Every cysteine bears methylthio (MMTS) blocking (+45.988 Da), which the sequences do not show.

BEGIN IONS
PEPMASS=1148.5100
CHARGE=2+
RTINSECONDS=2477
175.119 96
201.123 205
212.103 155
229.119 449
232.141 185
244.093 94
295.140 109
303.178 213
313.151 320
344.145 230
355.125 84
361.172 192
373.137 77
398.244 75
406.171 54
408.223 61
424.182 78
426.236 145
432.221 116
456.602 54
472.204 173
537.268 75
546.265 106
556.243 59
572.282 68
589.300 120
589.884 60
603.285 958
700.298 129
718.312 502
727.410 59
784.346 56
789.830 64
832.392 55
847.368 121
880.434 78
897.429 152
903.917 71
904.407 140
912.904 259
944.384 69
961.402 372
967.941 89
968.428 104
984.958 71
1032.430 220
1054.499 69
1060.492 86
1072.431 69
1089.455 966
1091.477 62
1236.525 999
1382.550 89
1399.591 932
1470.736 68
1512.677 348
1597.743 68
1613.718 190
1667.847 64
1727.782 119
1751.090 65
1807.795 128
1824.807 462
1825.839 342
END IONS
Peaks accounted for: 175.119 y1, 201.123 a2, 212.103 internal PN, 229.119 b2, 232.141 y2, 244.093 internal DQ, 295.140 internal PNT-18, 303.178 y3, 313.151 internal PNT, 344.145 b3, 355.125 internal EDQ-18, 373.137 internal EDQ, 426.236 internal PNTL, 432.221 y4, 472.204 b4, 546.265 y5, 589.300 internal PNTLY, 603.285 y6, 700.298 y13^2, 718.312 y7, 784.346 b7, 897.429 b8, 912.904 y17^2, 961.402 y9, 967.941 y18-18^2, 968.428 y18-17^2, 1032.430 y10, 1060.492 b9, 1072.431 y11-17, 1089.455 y11, 1236.525 y12, 1382.550 y13-17, 1399.591 y13, 1512.677 y14, 1613.718 y15, 1807.795 y17-17, 1824.807 y17
Peptide matches:
1) VEDQPNTLYFGANEN(deam)GNEAGR - firm, 99%
PTMs: deamidation on N15 | Formula: C96H142N28O38 | Calculated mass: 2295.0040 Da | Source protein: Pro-resilin-like (LOC103506880, A0A1S3CX47) | Organism: Diaphorina citri | Neutral mass: 2295.005 Da | Order taken from the database: V1-E2, P5-N6, N13-E14

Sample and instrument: The specimen is from Diaphorina citri. Protein cleavage by trypsin. Mass spectrometer: Q Exactive.